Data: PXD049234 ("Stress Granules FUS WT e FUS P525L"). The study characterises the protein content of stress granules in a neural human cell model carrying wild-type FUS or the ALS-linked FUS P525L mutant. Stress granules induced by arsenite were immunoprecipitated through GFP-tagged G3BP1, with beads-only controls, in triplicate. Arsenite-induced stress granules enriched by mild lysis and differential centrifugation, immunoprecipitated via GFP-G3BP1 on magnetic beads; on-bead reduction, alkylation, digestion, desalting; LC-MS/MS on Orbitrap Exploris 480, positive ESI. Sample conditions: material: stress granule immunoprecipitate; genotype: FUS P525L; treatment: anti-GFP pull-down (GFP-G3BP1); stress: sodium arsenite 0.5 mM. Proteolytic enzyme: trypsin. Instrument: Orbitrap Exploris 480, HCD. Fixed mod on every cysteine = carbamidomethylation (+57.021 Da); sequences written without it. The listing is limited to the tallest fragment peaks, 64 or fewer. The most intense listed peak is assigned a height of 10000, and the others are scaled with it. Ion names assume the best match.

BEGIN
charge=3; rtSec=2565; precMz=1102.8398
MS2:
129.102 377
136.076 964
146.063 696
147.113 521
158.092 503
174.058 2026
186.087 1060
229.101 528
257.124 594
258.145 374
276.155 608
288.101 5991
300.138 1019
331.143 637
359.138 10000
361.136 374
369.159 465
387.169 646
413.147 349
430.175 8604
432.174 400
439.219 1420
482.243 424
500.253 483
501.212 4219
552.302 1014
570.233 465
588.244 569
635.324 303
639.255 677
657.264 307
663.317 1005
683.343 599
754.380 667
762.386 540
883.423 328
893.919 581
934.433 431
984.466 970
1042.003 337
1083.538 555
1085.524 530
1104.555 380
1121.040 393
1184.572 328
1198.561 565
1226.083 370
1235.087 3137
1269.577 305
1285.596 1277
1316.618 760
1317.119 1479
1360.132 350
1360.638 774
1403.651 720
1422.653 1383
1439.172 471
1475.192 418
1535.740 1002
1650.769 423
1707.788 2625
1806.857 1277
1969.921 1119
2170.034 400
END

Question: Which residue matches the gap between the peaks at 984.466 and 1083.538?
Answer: The spacing comes out at 99.072. That corresponds to valine (V), residue mass 99.068.

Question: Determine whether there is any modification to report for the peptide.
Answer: Yes, the peptide is modified: acetylation on the N-terminus.

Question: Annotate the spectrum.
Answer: y1-H2O (129.102) | imm Y (136.076) | a1 (146.063) | y1 (147.113) | internal NA-CO (158.092) | b1 (174.058) | internal NA (186.087) | internal PM (229.101) | internal NAA (257.124) | y2-H2O (258.145) | y2 (276.155) | b2 (288.101) | internal PMA (300.138) | a3 (331.143) | b3 (359.138) | internal PMAS (387.169) | b4-NH3 (413.147) | b4 (430.175) | y3 (439.219) | internal PMASL (500.253) | b5 (501.212) | y4 (552.302) | b6-H2O (570.233) | b6 (588.244) | b7-H2O (657.264) | internal PMASLY (663.317) | y5 (683.343) | y6 (754.380) | y7 (883.423) | y8 (984.466) | y18++ (1042.003) | y9 (1083.538) | y19++ (1085.524) | y20++ (1121.040) | y10 (1198.561) | y22-H2O++ (1226.083) | y22++ (1235.087) | y11 (1285.596) | y23++ (1316.618) | y23++ isotope (1317.119) | y24++ (1360.132) | y24++ isotope (1360.638) | y25++ (1403.651) | y12 (1422.653) | y26++ (1439.172) | y13 (1535.740) | y14 (1650.769) | y15 (1707.788) | y16 (1806.857) | y17 (1969.921) | y19 (2170.034)

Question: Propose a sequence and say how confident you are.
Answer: (+42.01)-MNAAASSYPMASLYVGDLHSDVTEAMLYEK - 0.99